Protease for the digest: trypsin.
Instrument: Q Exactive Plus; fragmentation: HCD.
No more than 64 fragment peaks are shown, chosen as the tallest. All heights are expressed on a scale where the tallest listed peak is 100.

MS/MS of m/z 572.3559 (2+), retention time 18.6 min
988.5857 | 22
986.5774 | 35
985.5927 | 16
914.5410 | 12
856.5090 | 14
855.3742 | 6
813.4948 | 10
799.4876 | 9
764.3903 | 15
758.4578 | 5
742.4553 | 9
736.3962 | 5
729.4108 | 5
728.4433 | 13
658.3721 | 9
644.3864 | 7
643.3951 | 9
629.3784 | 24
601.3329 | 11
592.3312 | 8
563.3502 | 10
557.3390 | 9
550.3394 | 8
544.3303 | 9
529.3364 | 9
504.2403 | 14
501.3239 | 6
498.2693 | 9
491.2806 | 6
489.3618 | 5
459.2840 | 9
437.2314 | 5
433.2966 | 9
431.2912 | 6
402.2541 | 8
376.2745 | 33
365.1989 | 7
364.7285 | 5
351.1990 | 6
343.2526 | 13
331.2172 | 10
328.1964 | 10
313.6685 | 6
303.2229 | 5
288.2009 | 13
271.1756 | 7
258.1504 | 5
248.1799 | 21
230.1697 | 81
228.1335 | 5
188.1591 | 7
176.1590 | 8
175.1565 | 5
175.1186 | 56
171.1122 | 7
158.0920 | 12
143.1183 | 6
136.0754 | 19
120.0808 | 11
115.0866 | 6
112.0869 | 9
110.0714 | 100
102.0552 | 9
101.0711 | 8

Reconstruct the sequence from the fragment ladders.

Precursor at m/z 572.3559 and 2+, hence neutral mass 1142.697 Da.

Here is the y series, read from the C-terminus and starting from water plus a proton (19.018):
y1 175.1186: +156.1008 = R
y2 288.2009: +113.0823 = L/I
y? 643.3951: +355.1942 = a stretch of undetermined residues
y? 742.4553: +99.0602 = V
y? 813.4948: +71.0395 = A
Whole peptide (MH+) minus the last y ion: 330.21 = T with the terminal +229.16

b series read N-terminus first; origin at a proton (1.007):
b1 331.2172: +330.2099 = T with the terminal +229.16
b2 402.2541: +71.0369 = A
b3 501.3239: +99.0698 = V
b? 629.3784: +128.0545 = a gap that could be Q, or A + G
b? 728.4433: +99.0649 = V
b? 799.4876: +71.0443 = A
b? 856.5090: +57.0214 = G
The whole peptide (MH+ - H2O) lies 269.18 above the last b ion, matching a gap that could be L/I + R

Partial sequence: (tmt)-TAV[gap 128.0545]VAGLR. I and L are not distinguished.

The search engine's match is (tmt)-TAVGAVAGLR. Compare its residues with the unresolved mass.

128.0545 = GA (calculated 128.059)
Peptide mass: 1142.697 Da (calculated).

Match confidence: 99%
What each peak is:
112.0869	R-NH3 immonium
158.0920	y1-NH3
175.1186	y1
228.1335	int(AVG)
230.1697	whole tag
271.1756	y2-NH3
288.2009	y2
303.2229	a1
328.1964	y3-NH3
331.2172	b1
402.2541	b2
501.3239	b3
563.3502	prec-H2O^2
629.3784	b5
643.3951	y7
728.4433	b6
742.4553	y8
799.4876	b7
813.4948	y9
856.5090	b8